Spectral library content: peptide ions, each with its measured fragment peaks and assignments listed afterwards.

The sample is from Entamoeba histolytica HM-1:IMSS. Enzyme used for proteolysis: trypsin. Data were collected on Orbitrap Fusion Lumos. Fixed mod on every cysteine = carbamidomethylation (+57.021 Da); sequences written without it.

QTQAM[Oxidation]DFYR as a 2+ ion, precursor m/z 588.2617
129.066 : 14.3
129.102 : 43.1
130.086 : 12.7
136.076 : 20.2 "Y immonium"
140.071 : 30.9
147.113 : 26.8
158.092 : 8.8 "y1-NH3"
175.119 : 54.1 "y1"
184.108 : 35.4
185.092 : 37.9
189.087 : 9.3
191.085 : 9.1
194.092 : 11.0
195.077 : 17.7
202.119 : 16.5 "a2"
212.103 : 52.9 "b2-H2O"
213.087 : 21.6 "b2-NH3"
217.082 : 12.8
230.113 : 26.8 "b2"
244.166 : 37.8
244.213 : 21.7
246.181 : 9.7
297.119 : 18.7
300.203 : 12.3
312.155 : 18.5
317.218 : 14.1
321.156 : 9.5 "y2-NH3"
322.153 : 8.5
323.135 : 61.6
330.110 : 9.1
338.182 : 38.4 "y2"
340.161 : 13.6 "b3-H2O"
341.145 : 35.2 "b3-NH3"
412.182 : 19.1 "b4-NH3"
432.704 : 8.9
433.198 : 18.7
464.703 : 20.0 "y7-H2O++"
485.251 : 79.8 "y3"
538.250 : 22.6
547.256 : 88.1
556.770 : 12.5
570.253 : 17.9
570.335 : 14.0
570.745 : 9.6
571.193 : 20.9
571.321 : 9.5
579.256 : 72.4 "precursor-H2O++"
600.278 : 73.4 "y4"
609.264 : 10.4
673.262 : 10.9 "b6-H2O"
683.314 : 50.5 "y5-CH4SO"
717.377 : 48.8
747.312 : 50.1 "y5"
754.351 : 100.0 "y6-CH4SO"
818.349 : 80.1 "y6"
828.413 : 10.0
846.419 : 11.2
865.383 : 29.6
882.409 : 70.0 "y7-CH4SO"
929.381 : 13.7 "y7-NH3"
932.379 : 17.6
946.405 : 35.0 "y7"
983.456 : 15.2 "y8-CH4SO"
1047.455 : 17.3 "y8"
Reliability: 99%

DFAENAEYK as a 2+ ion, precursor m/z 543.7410
120.081 : 52.0 "F immonium"
129.102 : 18.1 "y1-H2O"
130.065 : 2.8
130.086 : 7.8 "y1-NH3"
136.076 : 59.4 "Y immonium"
143.118 : 1.7
147.113 : 12.4 "y1"
157.133 : 2.2
158.092 : 2.8 "int. NA-CO"
159.092 : 1.8
173.092 : 2.8 "int. AE-CO"
175.086 : 7.1
175.119 : 8.7
177.102 : 3.6
185.165 : 7.9
186.087 : 3.9 "int. NA"
190.086 : 3.1
191.118 : 2.0
193.097 : 2.9
201.087 : 5.1 "int. AE"
205.097 : 7.6
207.113 : 5.3
215.139 : 1.9
217.096 : 4.6
234.144 : 3.1
235.108 : 100.0 "a2"
244.213 : 12.6
245.092 : 3.7 "b2-H2O"
261.156 : 2.0
263.103 : 19.1 "b2"
270.144 : 2.9
272.172 : 3.5
292.165 : 1.9 "y2-H2O"
300.203 : 8.3
310.176 : 15.8 "y2"
315.130 : 7.6 "int. AEN"
334.140 : 4.1 "b3"
350.133 : 2.4
358.208 : 2.0
368.162 : 5.3
386.166 : 2.9 "int. AENA"
390.210 : 4.5
397.289 : 1.8
421.207 : 3.3 "y3-H2O"
439.218 : 3.2 "y3"
461.247 : 8.0
487.213 : 1.8
498.182 : 1.8
510.255 : 4.6 "y4"
515.208 : 4.8
532.283 : 17.6
624.298 : 11.4 "y5"
647.310 : 24.6
718.347 : 26.7
735.328 : 3.6 "y6-H2O"
753.340 : 14.5 "y6"
772.414 : 2.6
806.362 : 1.7 "y7-H2O"
807.351 : 1.8 "y7-NH3"
824.377 : 41.2 "y7"
872.441 : 1.9
873.448 : 6.7
881.411 : 6.5
938.432 : 14.8
Reliability: 99%

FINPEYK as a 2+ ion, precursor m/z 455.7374
101.071 : 4.0
102.055 : 5.2 "E immonium"
110.071 : 7.9
114.102 : 2.6
120.081 : 100.0 "F immonium"
129.102 : 21.7 "y1-H2O"
130.086 : 8.6 "y1-NH3"
136.076 : 12.8 "Y immonium"
147.113 : 16.9 "y1"
159.076 : 2.2
166.061 : 3.0
173.128 : 24.2
175.119 : 7.1
185.164 : 2.8
187.144 : 2.1
195.076 : 3.3
197.129 : 2.5
199.108 : 2.9 "int. PE-CO"
201.123 : 3.9
207.124 : 2.4
212.103 : 12.0 "int. NP"
215.139 : 2.1
221.145 : 2.4
227.103 : 7.3 "int. PE"
228.134 : 3.8 "int. IN"
233.165 : 57.0 "a2"
235.119 : 7.6
244.166 : 15.2
244.213 : 17.7
261.160 : 9.5 "b2"
262.140 : 4.6
267.116 : 4.8
300.203 : 12.6
305.195 : 2.9
305.697 : 8.6
306.109 : 2.4
306.197 : 13.3
310.176 : 19.4 "y2"
311.691 : 2.2
312.663 : 3.3
319.111 : 2.7
323.135 : 3.5 "int. NPE-H2O"
324.119 : 4.2
341.146 : 10.6 "int. NPE"
354.223 : 7.0
354.724 : 15.5
355.226 : 18.8
390.166 : 5.2 "int. PEY"
421.210 : 3.2 "y3-H2O"
439.218 : 2.4 "y3"
462.219 : 2.1
472.324 : 5.3
473.327 : 10.2
487.183 : 2.2
504.208 : 2.8 "int. NPEY"
536.271 : 27.4 "y4"
610.386 : 4.4
611.388 : 5.8
632.303 : 3.4 "y5-H2O"
633.287 : 6.2 "y5-NH3"
650.313 : 25.6 "y5"
707.436 : 6.3
708.441 : 13.9
763.397 : 7.0 "y6"
Reliability: 99%

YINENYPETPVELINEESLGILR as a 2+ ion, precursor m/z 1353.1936
199.108 : 2.7 "int. TP"
227.103 : 3.5 "int. PE"
244.093 : 15.2 "int. NE"
249.160 : 10.6 "a2"
277.155 : 6.3 "b2"
278.112 : 2.8 "int. NY"
288.203 : 4.6 "y2"
328.150 : 5.9 "int. PET"
340.125 : 3.1 "int. NEN-H2O"
357.178 : 2.6 "int. INE"
358.136 : 13.5 "int. NEN"
362.171 : 4.5
391.198 : 7.0 "b3"
395.197 : 2.6
407.156 : 3.7 "int. ENY"
439.254 : 2.8 "int. PVEL"
441.178 : 3.5
458.309 : 7.8 "y4"
475.257 : 3.0
476.179 : 2.6
493.205 : 3.2
504.174 : 2.9
520.242 : 5.6 "b4"
521.201 : 9.0 "int. NENY"
571.392 : 3.5 "y5"
572.237 : 2.8
589.259 : 4.3
600.229 : 3.5
617.257 : 7.6 "b5-NH3"
634.282 : 8.1 "b5"
650.210 : 2.5
658.425 : 8.6 "y6"
684.261 : 3.6
752.326 : 7.1
760.406 : 2.7
763.288 : 3.4
769.352 : 4.0 "a6"
780.320 : 8.0 "b6-NH3"
787.465 : 5.9 "y7"
797.345 : 19.6 "b6"
897.461 : 3.2
916.512 : 4.4 "y8"
946.514 : 3.3 "y17-NH3++"
955.021 : 4.3 "y17++"
1030.550 : 14.6 "y9"
1037.045 : 4.0
1124.496 : 2.6 "b9"
1126.597 : 3.6 "y10-NH3"
1143.640 : 9.9 "y10"
1256.723 : 11.5 "y11"
1385.759 : 10.8 "y12"
1564.892 : 2.9
1581.881 : 54.9 "y14"
1638.889 : 2.6
1682.921 : 12.0 "y15"
1811.980 : 4.6 "y16"
1812.988 : 5.7 "y16 isotope"
1891.002 : 3.0 "y17-H2O"
1892.014 : 6.6 "y17-NH3"
1909.029 : 100.0 "y17"
2072.088 : 5.7 "y18"
2073.092 : 8.5 "y18 isotope"
2186.133 : 4.5 "y19"
2316.155 : 2.5
Reliability: 99%

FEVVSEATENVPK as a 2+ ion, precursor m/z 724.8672
159.092 : 2.7
169.133 : 2.5 "int. VP-CO"
171.149 : 12.5 "int. VV-CO"
173.129 : 5.4
174.160 : 3.1
175.119 : 9.6
186.092 : 3.0
187.108 : 2.8 "int. VS"
197.129 : 2.6 "int. VP"
199.108 : 2.6
199.144 : 4.8 "int. VV"
201.124 : 5.8 "int. EV-CO"
215.139 : 4.7
217.082 : 3.6 "int. SE"
226.155 : 3.0 "y2-H2O"
227.103 : 2.7
229.118 : 3.6 "int. EV"
231.098 : 2.8 "int. TE"
235.075 : 2.5
244.093 : 4.4 "int. EN"
244.166 : 28.2 "y2"
244.213 : 16.2
249.124 : 45.7 "a2"
258.145 : 3.1
270.194 : 2.6
277.118 : 100.0 "b2"
286.176 : 2.6 "int. VVS"
288.119 : 3.1 "int. SEA"
288.202 : 2.4
299.063 : 3.3
300.203 : 10.1
343.234 : 3.1 "y3"
345.140 : 3.9 "int. TEN"
348.158 : 3.0
376.187 : 30.8 "b3"
416.178 : 2.7 "int. ATEN"
444.209 : 3.0 "int. TENV"
457.278 : 3.8 "y4"
470.223 : 2.5
515.247 : 4.5
586.319 : 2.7 "y5"
601.273 : 3.6
601.776 : 5.1
602.293 : 2.5
632.253 : 3.7
633.268 : 3.4
653.242 : 2.7
656.296 : 3.3
658.276 : 2.6
673.323 : 3.3 "b6-H2O"
687.364 : 6.5 "y6"
693.335 : 4.2
698.326 : 3.7
713.307 : 6.1
731.322 : 10.1
758.403 : 9.0 "y7"
812.383 : 3.0
830.390 : 7.2
887.446 : 7.3 "y8"
929.460 : 3.4
974.478 : 35.9 "y9"
989.423 : 5.1
1073.547 : 20.5 "y10"
1172.613 : 12.2 "y11"
Reliability: 99%